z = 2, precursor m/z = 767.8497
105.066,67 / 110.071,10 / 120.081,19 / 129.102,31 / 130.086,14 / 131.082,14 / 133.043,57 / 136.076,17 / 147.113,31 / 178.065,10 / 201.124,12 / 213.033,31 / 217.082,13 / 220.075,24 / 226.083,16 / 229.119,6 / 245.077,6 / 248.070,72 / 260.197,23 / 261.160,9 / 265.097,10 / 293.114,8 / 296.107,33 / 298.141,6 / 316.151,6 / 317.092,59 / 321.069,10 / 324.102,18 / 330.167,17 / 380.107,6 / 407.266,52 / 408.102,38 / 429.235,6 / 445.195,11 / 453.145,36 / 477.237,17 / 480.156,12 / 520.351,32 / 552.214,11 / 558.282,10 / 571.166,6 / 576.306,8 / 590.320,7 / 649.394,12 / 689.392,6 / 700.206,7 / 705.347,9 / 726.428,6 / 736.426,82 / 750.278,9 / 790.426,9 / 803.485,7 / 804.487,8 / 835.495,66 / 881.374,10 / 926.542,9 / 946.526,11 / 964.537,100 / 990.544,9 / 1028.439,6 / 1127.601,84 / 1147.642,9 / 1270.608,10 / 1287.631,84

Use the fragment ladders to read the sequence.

The neutral mass is 1533.685 Da for the 2+ precursor at m/z 767.8497.

y ions in order from the C-terminus, measured from water plus a proton (19.018):
y1 147.113: +128.095 = K
y2 260.197: +113.084 = L/I
y3 407.266: +147.069 = F
y4 520.351: +113.085 = L/I
y5 649.394: +129.043 = E
y6 736.426: +87.032 = S
y7 835.495: +99.069 = V
y8 964.537: +129.042 = E
y9 1127.601: +163.064 = Y
y10 1287.631: +160.030 = C(+57.02)
How far from the last y ion to MH+? 247.06 = possibly C(+57.02) + S (order not shown)

b ions in order from the N-terminus, measured from a proton (1.007):
b2 248.070: +247.063 = possibly C(+57.02) + S (order not shown)
b3 408.102: +160.032 = C(+57.02)
b4 571.166: +163.064 = Y
b5 700.206: +129.040 = E

These steps get as far as <247.063>C[Carbamidomethyl]YEVSELFLK, leaving the gaps open. Read L as L or I.

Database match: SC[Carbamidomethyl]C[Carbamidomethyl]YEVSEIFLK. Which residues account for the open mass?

247.063: SC[Carbamidomethyl], 247.063 by calculation
Whole peptide: calculated 1533.684 Da, measured 1533.685.

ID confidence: 0.99
Ions assigned:
mz,ion
147.11,y1+
260.20,y2+
407.27,y3+
520.35,y4+
649.39,y5+
736.43,y6+
835.50,y7+
964.54,y8+
1127.60,y9+
1287.63,y10+
248.07,b2+
408.10,b3+
571.17,b4+
700.21,b5+
129.10,y1-H2O+
130.09,y1-NH3+
946.53,y8-H2O+
1270.61,y10-NH3+
220.08,a2+
380.11,a3+
201.12,int. EV-CO
217.08,int. SE
229.12,int. EV
261.16,int. IF
293.11,int. YE
296.11,int. C[Carbamidomethyl]Y-CO
298.14,int. EVS-H2O
316.15,int. EVS
321.07,int. C[Carbamidomethyl]C[Carbamidomethyl]
324.10,int. C[Carbamidomethyl]Y
330.17,int. SEI
429.24,int. VSEI
445.20,int. EVSE
453.15,int. C[Carbamidomethyl]YE
477.24,int. SEIF
552.21,int. C[Carbamidomethyl]YEV
120.08,imm. F
133.04,imm. C(cam)
136.08,imm. Y